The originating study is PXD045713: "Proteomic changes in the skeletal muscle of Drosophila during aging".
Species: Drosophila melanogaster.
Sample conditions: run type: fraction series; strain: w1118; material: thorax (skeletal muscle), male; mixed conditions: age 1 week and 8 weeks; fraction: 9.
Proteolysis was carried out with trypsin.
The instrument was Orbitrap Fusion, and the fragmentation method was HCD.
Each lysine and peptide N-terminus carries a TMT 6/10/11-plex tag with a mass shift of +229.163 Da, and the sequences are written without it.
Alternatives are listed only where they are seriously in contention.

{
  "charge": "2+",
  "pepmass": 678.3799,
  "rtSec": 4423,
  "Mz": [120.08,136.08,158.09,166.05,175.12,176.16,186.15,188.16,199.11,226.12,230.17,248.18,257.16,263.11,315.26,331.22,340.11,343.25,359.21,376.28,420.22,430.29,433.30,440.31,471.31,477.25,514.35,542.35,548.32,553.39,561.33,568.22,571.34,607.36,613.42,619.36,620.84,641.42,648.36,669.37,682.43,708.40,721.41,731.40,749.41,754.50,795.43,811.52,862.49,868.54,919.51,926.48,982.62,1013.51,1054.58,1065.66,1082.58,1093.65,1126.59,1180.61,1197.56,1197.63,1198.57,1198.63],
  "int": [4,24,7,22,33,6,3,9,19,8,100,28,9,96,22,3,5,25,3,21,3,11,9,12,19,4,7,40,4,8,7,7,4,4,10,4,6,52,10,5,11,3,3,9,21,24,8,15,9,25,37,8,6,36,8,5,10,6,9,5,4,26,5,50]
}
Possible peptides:
1. ISMSTLGYVR - very high
Chemical formula: C57[13C]4H103N14[15N]O17S
Monoisotopic mass: 1354.7482 Da
Precursor error: -2.1 ppm
Explained intensity: 41%
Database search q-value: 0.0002
Protein match: Phosphotriesterase-related protein (CG18473, Q9VHF2)
Neutral mass: 1354.745 Da
Stretches of unproven order: none
Fragment ions: 136.08 immonium Y, 158.09 y1-NH3, 175.12 y1, 230.17 tag ion, 257.16 y2-NH3, 315.26 a1, 343.25 b1, 420.22 y3-NH3, 430.29 b2, 477.25 y4-NH3, 561.33 b3, 607.36 y5, 648.36 b4, 669.37 p-H2O²⁺, 708.40 y6, 721.41 a5, 731.40 b5-H2O, 749.41 b5, 795.43 y7, 862.49 b6, 919.51 b7, 926.48 y8, 1013.51 y9, 1054.58 a8, 1082.58 b8